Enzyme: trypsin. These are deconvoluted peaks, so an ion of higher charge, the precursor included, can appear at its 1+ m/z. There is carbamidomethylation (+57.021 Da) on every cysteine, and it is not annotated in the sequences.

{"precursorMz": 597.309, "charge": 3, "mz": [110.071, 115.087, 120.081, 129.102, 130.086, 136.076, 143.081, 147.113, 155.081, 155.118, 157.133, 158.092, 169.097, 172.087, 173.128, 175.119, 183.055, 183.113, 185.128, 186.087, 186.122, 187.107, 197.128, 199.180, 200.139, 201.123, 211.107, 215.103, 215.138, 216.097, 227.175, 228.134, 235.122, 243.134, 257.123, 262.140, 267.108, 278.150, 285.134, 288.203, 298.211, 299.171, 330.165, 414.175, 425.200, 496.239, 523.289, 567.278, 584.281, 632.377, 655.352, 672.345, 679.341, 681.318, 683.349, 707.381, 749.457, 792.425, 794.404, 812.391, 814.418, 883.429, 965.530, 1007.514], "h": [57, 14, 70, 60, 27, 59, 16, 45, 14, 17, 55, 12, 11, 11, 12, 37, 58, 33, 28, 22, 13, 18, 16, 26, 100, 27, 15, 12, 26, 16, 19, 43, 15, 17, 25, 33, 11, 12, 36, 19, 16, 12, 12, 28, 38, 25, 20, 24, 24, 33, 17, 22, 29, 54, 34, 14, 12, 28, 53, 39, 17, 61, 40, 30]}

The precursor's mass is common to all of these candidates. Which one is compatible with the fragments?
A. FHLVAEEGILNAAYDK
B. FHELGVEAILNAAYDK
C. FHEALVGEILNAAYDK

Option B: FHELGVEAILNAAYDK.

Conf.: high
Peak labels: y(1) (147.113); y(2) (262.140); y(3) (425.200); y(4) (496.239); y(5) (567.278); y(6) (681.318); y(7) (794.404); b(2) (285.134); b(3) (414.175); b(5) (584.281); b(6) (683.349); b(7) (812.391); b(8) (883.429); y(1)-H2O (129.102); y(1)-NH3 (130.086); a(6) (655.352); internal NAA (257.123); internal AIL (298.211); internal LNA (299.171); immonium H (110.071); immonium F (120.081); immonium Y (136.076)